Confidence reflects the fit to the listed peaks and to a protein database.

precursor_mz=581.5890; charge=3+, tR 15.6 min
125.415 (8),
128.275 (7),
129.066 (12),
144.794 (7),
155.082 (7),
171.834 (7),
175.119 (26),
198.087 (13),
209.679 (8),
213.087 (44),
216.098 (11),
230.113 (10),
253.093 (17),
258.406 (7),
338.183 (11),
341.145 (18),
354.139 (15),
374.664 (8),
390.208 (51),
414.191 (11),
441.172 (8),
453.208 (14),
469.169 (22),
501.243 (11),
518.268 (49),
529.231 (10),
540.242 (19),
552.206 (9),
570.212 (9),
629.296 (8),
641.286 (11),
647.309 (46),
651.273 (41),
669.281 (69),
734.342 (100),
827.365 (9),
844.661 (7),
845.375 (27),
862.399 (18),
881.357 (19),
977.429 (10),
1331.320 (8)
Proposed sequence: VTHDSEPDQSEQSQR
Assignment confidence: 99%
Monoisotopic mass: 1741.7503 Da | Error: -3.0 ppm | Bond coverage: 11 of 14 | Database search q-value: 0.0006 | From protein: Uncharacterized protein (AXG93_163s1270, A0A176VCA7) | Location: 155-169 | Species: Marchantia polymorpha | Observed mass: 1741.745 Da | Cleavage: one end was not made by the enzyme | Stretches of unproven order: V1-H3, S13-Q14
Peak annotations:
125.415 (8) <?>,
128.275 (7) <?>,
129.066 (12) <?>,
144.794 (7) <?>,
155.082 (7) <?>,
171.834 (7) <?>,
175.119 (26) <y1+>,
198.087 (13) <internal QS-H2O>,
209.679 (8) <?>,
213.087 (44) <internal PD>,
216.098 (11) <internal QS>,
230.113 (10) <?>,
253.093 (17) <internal HD>,
258.406 (7) <?>,
338.183 (11) <b3+>,
341.145 (18) <internal PDQ>,
354.139 (15) <internal THD>,
374.664 (8) <b7-H2O++>,
390.208 (51) <y3+>,
414.191 (11) <?>,
441.172 (8) <internal THDS>,
453.208 (14) <b4+>,
469.169 (22) <internal HDSE>,
501.243 (11) <y4-NH3+>,
518.268 (49) <y4+>,
529.231 (10) <y9-NH3++>,
540.242 (19) <b5+>,
552.206 (9) <?>,
570.212 (9) <?>,
629.296 (8) <y5-H2O+>,
641.286 (11) <a6+>,
647.309 (46) <y5+>,
651.273 (41) <b6-H2O+>,
669.281 (69) <b6+>,
734.342 (100) <y6+>,
827.365 (9) <?>,
844.661 (7) <?>,
845.375 (27) <y7-NH3+>,
862.399 (18) <y7+>,
881.357 (19) <b8+>,
977.429 (10) <y8+>,
1331.320 (8) <?>

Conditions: Species: Marchantia polymorpha. Enzyme used for proteolysis: trypsin. Measured on Orbitrap Exploris 480 (HCD).